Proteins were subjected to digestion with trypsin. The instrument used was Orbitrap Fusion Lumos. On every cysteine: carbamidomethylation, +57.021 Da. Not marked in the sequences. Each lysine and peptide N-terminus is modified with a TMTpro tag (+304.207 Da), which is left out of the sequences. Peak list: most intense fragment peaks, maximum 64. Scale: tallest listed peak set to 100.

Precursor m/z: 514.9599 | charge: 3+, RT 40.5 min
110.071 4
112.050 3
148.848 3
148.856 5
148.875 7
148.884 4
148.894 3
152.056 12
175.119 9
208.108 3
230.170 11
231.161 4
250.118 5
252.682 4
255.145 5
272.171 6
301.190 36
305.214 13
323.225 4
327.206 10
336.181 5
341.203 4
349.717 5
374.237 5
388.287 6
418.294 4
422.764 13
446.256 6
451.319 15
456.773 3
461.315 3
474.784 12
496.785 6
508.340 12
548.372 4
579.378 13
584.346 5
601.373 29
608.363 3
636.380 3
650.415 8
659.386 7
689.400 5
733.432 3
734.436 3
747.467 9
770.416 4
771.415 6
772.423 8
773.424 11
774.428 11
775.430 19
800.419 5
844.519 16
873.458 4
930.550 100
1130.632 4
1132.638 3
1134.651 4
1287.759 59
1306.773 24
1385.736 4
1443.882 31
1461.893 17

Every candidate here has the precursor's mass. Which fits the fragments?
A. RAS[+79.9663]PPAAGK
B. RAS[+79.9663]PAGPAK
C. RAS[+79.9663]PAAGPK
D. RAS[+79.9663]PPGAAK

A fits best.

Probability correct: 99%
Peak identities: {"451.319": "y1", "508.340": "y2", "579.378": "y3", "650.415": "y4", "747.467": "y5", "374.237": "y5++", "844.519": "y6", "422.764": "y6++", "461.315": "b1", "231.161": "b1++", "601.373": "b3-H3PO4", "301.190": "b3-H3PO4++", "349.717": "b4-H3PO4++", "305.214": "whole tag"}